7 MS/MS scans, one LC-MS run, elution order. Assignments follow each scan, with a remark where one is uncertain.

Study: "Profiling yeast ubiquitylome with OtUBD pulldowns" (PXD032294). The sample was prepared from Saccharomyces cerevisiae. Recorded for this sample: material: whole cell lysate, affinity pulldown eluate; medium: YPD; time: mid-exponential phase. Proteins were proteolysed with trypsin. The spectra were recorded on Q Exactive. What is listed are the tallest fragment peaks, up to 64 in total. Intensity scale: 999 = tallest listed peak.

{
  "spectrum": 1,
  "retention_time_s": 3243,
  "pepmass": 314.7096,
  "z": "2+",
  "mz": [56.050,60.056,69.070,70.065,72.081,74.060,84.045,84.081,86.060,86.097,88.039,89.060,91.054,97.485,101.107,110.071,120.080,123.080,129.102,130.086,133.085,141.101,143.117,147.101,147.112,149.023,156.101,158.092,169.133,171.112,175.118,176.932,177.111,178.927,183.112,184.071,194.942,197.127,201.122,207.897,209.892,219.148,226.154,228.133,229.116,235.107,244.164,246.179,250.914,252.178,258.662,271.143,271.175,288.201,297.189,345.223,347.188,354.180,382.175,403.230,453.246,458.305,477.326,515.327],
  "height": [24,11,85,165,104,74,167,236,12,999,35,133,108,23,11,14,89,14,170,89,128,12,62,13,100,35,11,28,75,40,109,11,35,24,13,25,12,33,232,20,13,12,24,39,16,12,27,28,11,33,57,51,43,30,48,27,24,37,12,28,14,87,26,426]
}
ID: unknown

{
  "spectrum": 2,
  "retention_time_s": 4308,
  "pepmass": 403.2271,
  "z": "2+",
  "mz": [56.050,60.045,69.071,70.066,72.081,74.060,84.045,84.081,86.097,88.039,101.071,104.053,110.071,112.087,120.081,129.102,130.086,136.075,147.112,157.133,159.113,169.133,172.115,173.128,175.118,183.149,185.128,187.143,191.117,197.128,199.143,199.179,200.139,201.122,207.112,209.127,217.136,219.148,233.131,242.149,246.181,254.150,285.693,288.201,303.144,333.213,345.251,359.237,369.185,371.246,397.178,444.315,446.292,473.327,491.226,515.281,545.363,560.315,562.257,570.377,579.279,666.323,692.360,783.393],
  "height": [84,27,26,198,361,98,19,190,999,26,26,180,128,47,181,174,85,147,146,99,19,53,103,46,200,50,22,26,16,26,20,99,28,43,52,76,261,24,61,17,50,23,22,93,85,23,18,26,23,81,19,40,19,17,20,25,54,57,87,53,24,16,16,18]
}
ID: not identified

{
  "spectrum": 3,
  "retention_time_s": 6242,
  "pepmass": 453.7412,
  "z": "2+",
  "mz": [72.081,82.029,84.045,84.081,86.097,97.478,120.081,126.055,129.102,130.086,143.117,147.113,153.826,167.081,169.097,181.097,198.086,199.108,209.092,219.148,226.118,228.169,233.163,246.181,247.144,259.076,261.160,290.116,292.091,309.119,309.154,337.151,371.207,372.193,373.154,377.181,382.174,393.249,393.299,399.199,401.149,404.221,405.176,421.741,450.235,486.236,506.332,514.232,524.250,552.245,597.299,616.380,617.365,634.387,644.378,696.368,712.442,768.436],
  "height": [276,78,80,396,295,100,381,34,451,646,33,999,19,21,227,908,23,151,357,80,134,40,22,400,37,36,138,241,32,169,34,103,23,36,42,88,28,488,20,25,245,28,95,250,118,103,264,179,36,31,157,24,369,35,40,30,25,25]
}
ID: none found

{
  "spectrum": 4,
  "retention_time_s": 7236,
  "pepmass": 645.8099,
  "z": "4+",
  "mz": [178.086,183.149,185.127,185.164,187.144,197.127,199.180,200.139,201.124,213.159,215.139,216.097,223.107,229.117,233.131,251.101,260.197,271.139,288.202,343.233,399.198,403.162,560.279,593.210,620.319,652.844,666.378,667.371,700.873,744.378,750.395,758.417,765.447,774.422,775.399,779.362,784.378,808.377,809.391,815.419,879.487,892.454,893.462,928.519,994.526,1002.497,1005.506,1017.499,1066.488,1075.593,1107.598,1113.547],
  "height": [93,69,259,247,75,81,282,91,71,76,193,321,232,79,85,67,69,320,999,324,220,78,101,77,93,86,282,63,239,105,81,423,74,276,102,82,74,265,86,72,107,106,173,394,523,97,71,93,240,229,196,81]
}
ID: unassigned

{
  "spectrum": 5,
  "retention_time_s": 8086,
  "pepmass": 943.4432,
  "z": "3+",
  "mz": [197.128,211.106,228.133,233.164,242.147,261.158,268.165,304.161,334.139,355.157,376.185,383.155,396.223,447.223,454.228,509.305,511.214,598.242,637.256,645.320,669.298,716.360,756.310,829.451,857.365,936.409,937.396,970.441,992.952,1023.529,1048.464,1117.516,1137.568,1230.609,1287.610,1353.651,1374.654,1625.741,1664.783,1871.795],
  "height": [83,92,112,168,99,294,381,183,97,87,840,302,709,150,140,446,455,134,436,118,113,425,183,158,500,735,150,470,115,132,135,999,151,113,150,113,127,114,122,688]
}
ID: no reliable match

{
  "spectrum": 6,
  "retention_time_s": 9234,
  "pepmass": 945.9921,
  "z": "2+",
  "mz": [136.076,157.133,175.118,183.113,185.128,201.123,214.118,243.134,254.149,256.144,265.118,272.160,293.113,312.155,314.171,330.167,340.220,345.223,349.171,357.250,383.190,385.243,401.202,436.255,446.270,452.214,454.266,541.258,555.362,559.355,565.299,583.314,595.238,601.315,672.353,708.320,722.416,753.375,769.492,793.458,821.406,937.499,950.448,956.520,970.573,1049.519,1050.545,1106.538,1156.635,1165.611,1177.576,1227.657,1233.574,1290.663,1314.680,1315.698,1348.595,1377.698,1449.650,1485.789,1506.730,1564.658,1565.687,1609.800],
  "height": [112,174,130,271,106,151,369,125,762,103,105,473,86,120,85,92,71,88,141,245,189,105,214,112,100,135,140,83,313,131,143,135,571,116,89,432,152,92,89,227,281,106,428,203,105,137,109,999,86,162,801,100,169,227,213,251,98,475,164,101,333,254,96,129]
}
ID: no confident match

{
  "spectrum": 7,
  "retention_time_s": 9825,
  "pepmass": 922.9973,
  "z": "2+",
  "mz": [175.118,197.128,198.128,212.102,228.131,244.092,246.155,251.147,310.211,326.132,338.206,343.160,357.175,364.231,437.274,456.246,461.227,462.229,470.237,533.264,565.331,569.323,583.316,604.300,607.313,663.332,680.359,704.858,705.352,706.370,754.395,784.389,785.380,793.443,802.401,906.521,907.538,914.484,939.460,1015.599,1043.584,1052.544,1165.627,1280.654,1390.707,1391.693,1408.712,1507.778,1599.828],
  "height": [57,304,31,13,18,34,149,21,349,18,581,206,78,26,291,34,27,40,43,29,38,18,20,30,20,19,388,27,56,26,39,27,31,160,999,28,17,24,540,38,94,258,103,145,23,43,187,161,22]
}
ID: ERQTSVTRAM[+15.9949]RPAVAR
ID confidence: uncertain
Alternatives: n/a
What each peak is:
175.118: y1
246.155: y2
784.389: b7-H2O
785.380: b7-NH3
802.401: b7
914.484: prec-NH3^2+
1043.584: y9
1599.828: b14